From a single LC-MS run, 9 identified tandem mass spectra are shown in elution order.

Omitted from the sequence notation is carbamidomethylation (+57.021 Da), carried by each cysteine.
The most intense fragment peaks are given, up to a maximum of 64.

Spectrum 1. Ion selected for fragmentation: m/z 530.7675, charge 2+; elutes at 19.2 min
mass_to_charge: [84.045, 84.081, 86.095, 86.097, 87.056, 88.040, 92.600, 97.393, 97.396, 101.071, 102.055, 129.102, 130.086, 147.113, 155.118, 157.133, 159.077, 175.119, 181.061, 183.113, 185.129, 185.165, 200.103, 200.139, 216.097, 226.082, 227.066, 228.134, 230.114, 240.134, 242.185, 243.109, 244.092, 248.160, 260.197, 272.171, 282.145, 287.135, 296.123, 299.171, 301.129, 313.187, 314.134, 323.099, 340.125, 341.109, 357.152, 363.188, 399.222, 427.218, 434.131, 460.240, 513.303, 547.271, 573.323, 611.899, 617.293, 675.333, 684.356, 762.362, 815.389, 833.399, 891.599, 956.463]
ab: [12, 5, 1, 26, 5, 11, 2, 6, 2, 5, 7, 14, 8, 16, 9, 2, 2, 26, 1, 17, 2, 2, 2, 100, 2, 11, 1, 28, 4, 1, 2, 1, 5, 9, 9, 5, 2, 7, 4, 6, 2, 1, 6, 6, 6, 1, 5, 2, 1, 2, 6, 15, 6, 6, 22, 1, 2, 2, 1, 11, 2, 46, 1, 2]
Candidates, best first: {"NIASQSPDTK": "99%"}
Interpreted peaks: imm. Q-NH3 at 84.05, imm. K-NH3 at 84.08, imm. L/I at 86.10, a1 at 87.06, imm. D at 88.04, imm. Q at 101.07, y1-H2O at 129.10, y1-NH3 at 130.09, y1 at 147.11, int. IA-CO at 157.13, int. AS at 159.08, int. IA at 185.13, a2 at 200.14, int. SQ at 216.10, b2 at 228.13, y2 at 248.16, b3-NH3 at 282.15, int. ASQ at 287.14, int. PDT-H2O at 296.12, b3 at 299.17, int. PDT at 314.13, y3 at 363.19, y4 at 460.24, y5 at 547.27, y6 at 675.33, y7 at 762.36, y8-H2O at 815.39, y8 at 833.40

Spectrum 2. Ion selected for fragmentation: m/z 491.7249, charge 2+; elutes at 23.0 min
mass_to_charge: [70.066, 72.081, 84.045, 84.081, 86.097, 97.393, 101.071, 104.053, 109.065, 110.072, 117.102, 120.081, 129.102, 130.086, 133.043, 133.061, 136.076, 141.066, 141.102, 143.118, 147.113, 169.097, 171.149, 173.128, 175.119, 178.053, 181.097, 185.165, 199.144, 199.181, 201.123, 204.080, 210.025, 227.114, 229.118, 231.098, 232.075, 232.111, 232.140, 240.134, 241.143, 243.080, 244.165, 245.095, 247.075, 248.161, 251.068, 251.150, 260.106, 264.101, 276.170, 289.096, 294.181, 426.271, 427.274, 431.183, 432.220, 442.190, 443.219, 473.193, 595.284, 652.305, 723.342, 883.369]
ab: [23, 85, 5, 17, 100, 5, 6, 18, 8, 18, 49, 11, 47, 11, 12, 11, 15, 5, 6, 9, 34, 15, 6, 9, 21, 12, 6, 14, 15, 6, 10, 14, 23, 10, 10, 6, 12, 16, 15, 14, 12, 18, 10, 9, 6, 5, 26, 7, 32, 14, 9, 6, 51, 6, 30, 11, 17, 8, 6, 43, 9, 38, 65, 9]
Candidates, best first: {"VCAGYAEGR": "99%"}
Interpreted peaks: imm. V at 72.08, imm. E-H2O at 84.05, imm. C(cam) at 133.04, imm. Y at 136.08, y1 at 175.12, a2 at 232.11, y2 at 232.14, b2 at 260.11, int. CAG at 289.10, y4 at 432.22, y8 2+ at 442.19, y5 at 595.28, y6 at 652.31, y7 at 723.34, y8 at 883.37

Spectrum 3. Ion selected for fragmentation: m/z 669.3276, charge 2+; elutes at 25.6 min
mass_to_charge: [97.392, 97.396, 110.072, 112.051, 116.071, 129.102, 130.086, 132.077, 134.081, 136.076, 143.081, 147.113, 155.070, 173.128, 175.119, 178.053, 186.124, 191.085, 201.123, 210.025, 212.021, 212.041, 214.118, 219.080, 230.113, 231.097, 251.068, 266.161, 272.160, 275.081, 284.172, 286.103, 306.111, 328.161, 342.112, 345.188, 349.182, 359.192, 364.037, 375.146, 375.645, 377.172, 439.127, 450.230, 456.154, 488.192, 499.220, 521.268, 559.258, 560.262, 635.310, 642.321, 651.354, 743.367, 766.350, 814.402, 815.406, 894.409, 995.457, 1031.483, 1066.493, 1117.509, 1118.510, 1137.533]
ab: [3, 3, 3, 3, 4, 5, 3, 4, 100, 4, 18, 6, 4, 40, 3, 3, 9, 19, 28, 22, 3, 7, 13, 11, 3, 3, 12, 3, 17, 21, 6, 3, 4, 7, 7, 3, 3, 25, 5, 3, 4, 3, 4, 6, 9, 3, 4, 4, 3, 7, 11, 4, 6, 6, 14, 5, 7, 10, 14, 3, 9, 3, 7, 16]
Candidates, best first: {"TVAATQMNATSSR": "99%"}
Interpreted peaks: a2 at 173.13, y1 at 175.12, b2 at 201.12, b3 at 272.16, y3 at 349.18, y4 at 450.23, y5 at 521.27, y11-H2O 2+ at 560.26, y6 at 635.31, y7 at 766.35, y8 at 894.41, y9 at 995.46, y10 at 1066.49, y11 at 1137.53

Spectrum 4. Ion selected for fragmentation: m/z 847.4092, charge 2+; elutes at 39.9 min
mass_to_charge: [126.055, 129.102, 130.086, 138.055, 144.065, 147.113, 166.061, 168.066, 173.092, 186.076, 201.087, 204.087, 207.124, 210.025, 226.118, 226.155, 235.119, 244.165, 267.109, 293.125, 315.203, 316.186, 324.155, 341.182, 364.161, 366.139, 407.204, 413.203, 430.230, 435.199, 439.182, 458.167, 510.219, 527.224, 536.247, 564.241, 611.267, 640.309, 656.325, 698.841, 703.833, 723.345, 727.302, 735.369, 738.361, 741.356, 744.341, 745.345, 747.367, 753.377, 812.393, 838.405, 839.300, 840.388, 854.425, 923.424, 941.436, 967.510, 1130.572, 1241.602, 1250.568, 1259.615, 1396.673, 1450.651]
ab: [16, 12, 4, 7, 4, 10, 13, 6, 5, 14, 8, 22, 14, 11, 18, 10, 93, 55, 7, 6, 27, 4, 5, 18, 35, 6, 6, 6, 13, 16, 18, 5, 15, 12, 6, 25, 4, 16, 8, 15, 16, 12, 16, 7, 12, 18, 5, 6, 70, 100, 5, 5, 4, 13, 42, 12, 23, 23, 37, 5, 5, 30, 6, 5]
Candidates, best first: {"AEPHEYLTPPEDAPK": "99%"}
Interpreted peaks: y1-H2O at 129.10, y1-NH3 at 130.09, y1 at 147.11, a2 at 173.09, b2 at 201.09, int. PH-CO at 207.12, y2-H2O at 226.16, int. PH at 235.12, y2 at 244.17, int. HE at 267.11, y3 at 315.20, int. PPE at 324.16, int. EPH at 364.16, a4 at 407.20, y4-NH3 at 413.20, y4 at 430.23, b4 at 435.20, int. PPED at 439.18, int. PPEDA at 510.22, int. PHEY at 527.22, a5 at 536.25, b5 at 564.24, int. PHEYL at 640.31, y6 at 656.33, y12 2+ at 698.84, b6 at 727.30, y7-H2O at 735.37, y13-H2O 2+ at 738.36, int. PHEYLT at 741.36, y13 2+ at 747.37, y7 at 753.38, a7 at 812.39, precursor-H2O 2+ at 838.41, b7 at 840.39, y8 at 854.43, b8-H2O at 923.42, b8 at 941.44, y9 at 967.51, y10 at 1130.57, y11-H2O at 1241.60, y11 at 1259.62, y12 at 1396.67, b13 at 1450.65

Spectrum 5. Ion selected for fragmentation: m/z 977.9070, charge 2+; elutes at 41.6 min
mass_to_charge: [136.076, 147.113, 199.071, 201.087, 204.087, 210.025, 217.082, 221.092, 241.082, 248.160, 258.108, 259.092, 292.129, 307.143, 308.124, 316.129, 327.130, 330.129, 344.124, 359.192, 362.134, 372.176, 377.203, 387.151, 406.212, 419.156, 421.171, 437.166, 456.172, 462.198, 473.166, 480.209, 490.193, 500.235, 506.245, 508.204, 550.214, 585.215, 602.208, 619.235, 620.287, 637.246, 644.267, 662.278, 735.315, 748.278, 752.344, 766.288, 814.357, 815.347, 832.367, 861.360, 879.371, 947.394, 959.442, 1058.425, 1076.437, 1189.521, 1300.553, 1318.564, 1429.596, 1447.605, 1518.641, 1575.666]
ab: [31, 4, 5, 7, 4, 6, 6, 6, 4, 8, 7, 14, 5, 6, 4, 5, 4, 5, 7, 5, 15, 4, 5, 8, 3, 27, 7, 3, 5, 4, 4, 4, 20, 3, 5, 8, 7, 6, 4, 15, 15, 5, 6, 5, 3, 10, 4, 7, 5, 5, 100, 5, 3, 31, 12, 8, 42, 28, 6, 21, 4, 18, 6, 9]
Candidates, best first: {"ESYGAEEIEDPDNEETK": "99%"}
Interpreted peaks: imm. Y at 136.08, y1 at 147.11, b2-H2O at 199.07, int. AE at 201.09, b2 at 217.08, int. YG at 221.09, int. EE-H2O at 241.08, y2 at 248.16, int. GAE at 258.11, int. EE at 259.09, int. YGA at 292.13, int. SYG at 308.12, int. PDN at 327.13, int. AEE at 330.13, y3-H2O at 359.19, b3-H2O at 362.13, int. EEI at 372.18, y3 at 377.20, int. GAEE at 387.15, b4-H2O at 419.16, int. YGAE at 421.17, b4 at 437.17, int. PDNE at 456.17, a5 at 480.21, b5-H2O at 490.19, y4 at 506.25, b5 at 508.20, int. PDNEE at 585.22, b6-H2O at 619.24, y5 at 620.29, b6 at 637.25, y6 at 735.32, b7-H2O at 748.28, b7 at 766.29, y7-H2O at 814.36, y7-NH3 at 815.35, y7 at 832.37, b8-H2O at 861.36, b8 at 879.37, y8 at 947.39, y9-H2O at 1058.43, y9 at 1076.44, y10 at 1189.52, y11-H2O at 1300.55, y11 at 1318.56, y12-H2O at 1429.60, y12 at 1447.61, y13 at 1518.64, y14 at 1575.67

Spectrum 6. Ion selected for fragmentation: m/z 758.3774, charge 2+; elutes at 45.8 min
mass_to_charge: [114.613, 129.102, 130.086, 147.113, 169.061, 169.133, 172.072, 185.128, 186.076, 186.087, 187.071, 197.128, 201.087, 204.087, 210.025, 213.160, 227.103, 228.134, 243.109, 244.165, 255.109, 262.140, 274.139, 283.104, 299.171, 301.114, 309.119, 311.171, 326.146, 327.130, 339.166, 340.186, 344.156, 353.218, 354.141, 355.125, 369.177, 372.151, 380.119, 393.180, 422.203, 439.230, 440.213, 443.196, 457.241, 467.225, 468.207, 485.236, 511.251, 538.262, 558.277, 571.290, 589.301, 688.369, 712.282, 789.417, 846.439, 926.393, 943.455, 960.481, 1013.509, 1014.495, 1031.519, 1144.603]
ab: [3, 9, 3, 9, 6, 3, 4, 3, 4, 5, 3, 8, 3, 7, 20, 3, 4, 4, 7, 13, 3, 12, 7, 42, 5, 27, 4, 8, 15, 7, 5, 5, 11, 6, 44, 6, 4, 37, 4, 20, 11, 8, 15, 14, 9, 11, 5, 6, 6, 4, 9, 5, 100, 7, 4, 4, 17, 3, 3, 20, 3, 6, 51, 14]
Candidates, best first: {"EGNAIANGTVPVMDK": "99%"}
Interpreted peaks: y1-H2O at 129.10, y1-NH3 at 130.09, y1 at 147.11, b2-H2O at 169.06, int. VP-CO at 169.13, int. GN at 172.07, int. AI at 185.13, int. NA at 186.09, b2 at 187.07, int. VP at 197.13, int. GNA at 243.11, y2 at 262.14, b3-H2O at 283.10, int. NAI at 299.17, b3 at 301.11, a4 at 344.16, b4-H2O at 354.14, b4-NH3 at 355.13, b4 at 372.15, y3 at 393.18, int. PVMD at 443.20, a5 at 457.24, b5-H2O at 467.23, b5-NH3 at 468.21, b5 at 485.24, b6-H2O at 538.26, y5-H2O at 571.29, y5 at 589.30, y6 at 688.37, y7 at 789.42, y8 at 846.44, y9-NH3 at 943.46, y9 at 960.48, y10-H2O at 1013.51, y10-NH3 at 1014.50, y10 at 1031.52, y11 at 1144.60

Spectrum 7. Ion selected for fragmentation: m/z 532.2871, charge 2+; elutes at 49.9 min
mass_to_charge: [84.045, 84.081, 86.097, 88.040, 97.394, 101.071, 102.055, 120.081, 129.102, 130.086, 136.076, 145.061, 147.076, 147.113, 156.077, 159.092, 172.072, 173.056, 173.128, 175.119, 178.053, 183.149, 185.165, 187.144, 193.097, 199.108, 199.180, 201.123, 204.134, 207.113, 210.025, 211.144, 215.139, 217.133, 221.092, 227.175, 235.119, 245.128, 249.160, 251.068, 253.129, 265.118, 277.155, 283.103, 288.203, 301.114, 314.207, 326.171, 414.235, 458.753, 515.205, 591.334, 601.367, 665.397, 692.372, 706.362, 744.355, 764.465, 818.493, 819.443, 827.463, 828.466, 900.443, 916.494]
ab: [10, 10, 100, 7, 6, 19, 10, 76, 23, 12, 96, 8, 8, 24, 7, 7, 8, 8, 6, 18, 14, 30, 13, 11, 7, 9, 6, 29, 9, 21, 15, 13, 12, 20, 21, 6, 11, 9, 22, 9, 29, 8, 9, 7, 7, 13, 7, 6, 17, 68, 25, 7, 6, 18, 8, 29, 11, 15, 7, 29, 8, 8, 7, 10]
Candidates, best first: {"FPIDTETIK": "99%"}
Interpreted peaks: imm. E-H2O at 84.05, imm. K-NH3 at 84.08, imm. L/I at 86.10, imm. D at 88.04, imm. E at 102.06, imm. F at 120.08, y1-H2O at 129.10, y1-NH3 at 130.09, y1 at 147.11, a2 at 217.13, b2 at 245.13, int. PID at 326.17, y8 2+ at 458.75, y5 at 591.33, y6 at 706.36, y7 at 819.44, y8 at 916.49

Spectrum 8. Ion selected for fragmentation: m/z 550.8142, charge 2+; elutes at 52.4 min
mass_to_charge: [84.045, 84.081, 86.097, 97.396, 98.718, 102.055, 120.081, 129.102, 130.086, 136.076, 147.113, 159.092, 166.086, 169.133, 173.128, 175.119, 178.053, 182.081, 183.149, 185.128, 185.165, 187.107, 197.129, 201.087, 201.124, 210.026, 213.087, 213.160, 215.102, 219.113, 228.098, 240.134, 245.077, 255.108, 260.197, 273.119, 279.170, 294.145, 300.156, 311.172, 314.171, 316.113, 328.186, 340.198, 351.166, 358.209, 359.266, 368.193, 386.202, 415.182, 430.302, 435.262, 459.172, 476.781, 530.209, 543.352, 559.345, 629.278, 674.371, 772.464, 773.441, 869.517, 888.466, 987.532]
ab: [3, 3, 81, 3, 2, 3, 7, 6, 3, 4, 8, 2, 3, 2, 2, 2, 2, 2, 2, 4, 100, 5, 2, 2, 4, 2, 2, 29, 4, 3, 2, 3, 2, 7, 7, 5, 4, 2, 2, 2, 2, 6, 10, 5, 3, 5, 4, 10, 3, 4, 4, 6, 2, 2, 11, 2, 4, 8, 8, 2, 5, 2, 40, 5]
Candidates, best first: {"LVDVDEAVLK": "99%"}
Interpreted peaks: imm. E-H2O at 84.05, imm. K-NH3 at 84.08, imm. L/I at 86.10, imm. E at 102.06, y1-H2O at 129.10, y1-NH3 at 130.09, y1 at 147.11, a2 at 185.17, int. VD-CO at 187.11, int. EA at 201.09, b2 at 213.16, int. VD at 215.10, int. DE at 245.08, y2 at 260.20, int. EAV at 300.16, int. VDV at 314.17, int. DEA at 316.11, b3 at 328.19, y3 at 359.27, int. VDEA at 415.18, y4 at 430.30, int. DVDE at 459.17, y5 at 559.35, y6 at 674.37, y7 at 773.44, y8 at 888.47, y9 at 987.53

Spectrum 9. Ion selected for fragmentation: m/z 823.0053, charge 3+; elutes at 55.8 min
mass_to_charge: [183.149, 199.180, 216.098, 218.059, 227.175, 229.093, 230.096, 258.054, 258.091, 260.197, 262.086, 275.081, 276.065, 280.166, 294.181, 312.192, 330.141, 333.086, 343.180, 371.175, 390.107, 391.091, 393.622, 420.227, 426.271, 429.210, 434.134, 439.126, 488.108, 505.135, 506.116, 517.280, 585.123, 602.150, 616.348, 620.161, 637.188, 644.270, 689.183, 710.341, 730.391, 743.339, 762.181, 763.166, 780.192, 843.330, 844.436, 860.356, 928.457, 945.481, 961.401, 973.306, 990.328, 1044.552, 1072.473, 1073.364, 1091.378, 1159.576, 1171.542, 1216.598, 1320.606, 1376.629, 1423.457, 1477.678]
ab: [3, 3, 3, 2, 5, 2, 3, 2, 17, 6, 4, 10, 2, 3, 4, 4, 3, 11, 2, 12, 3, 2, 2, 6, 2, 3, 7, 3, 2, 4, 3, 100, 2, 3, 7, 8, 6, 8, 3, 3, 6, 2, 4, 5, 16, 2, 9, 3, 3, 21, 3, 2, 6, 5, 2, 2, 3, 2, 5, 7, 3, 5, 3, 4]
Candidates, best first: {"NCDDDCPLTCGDVTNNVPCIK": "99%"}
Interpreted peaks: int. TN at 216.10, int. CG at 218.06, int. NN at 229.09, int. CP-CO at 230.10, b2-NH3 at 258.05, int. CP at 258.09, y2 at 260.20, int. TC at 262.09, b2 at 275.08, int. CD at 276.07, int. PLT-H2O at 294.18, int. PLT at 312.19, int. TNN at 330.14, int. CGD at 333.09, int. CPL at 371.18, b3 at 390.11, int. CDD at 391.09, y3 at 420.23, int. VTNN at 429.21, int. TCGD at 434.13, b4-NH3 at 488.11, b4 at 505.14, int. CDDD at 506.12, y4 at 517.28, b5-H2O at 602.15, y5 at 616.35, b5 at 620.16, int. PLTCGD at 644.27, y6 at 730.39, b6-H2O at 762.18, b6-NH3 at 763.17, b6 at 780.19, y7 at 844.44, y8-NH3 at 928.46, y8 at 945.48, b8-NH3 at 973.31, b8 at 990.33, y9 at 1044.55, b9-H2O at 1073.36, b9 at 1091.38, y10 at 1159.58, y11 at 1216.60, y12 at 1376.63, b12 at 1423.46, y13 at 1477.68

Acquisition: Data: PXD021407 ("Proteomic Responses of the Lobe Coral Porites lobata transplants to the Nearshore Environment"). Sample: Porites lobata. Coral host S9 fraction in 6 M urea, centrifuged to remove zooxanthellae; reduced, alkylated, trypsin-digested; nanoLC C18 (5-35% acetonitrile, 90 min) on Q Exactive, top-20 DDA, triplicate injections, QC every 5th injection. Conditions of this sample: material: coral fragment; extract: host S9 post-mitochondrial protein fraction, tryptic digest. Protease used: trypsin. Acquired on Q Exactive with HCD.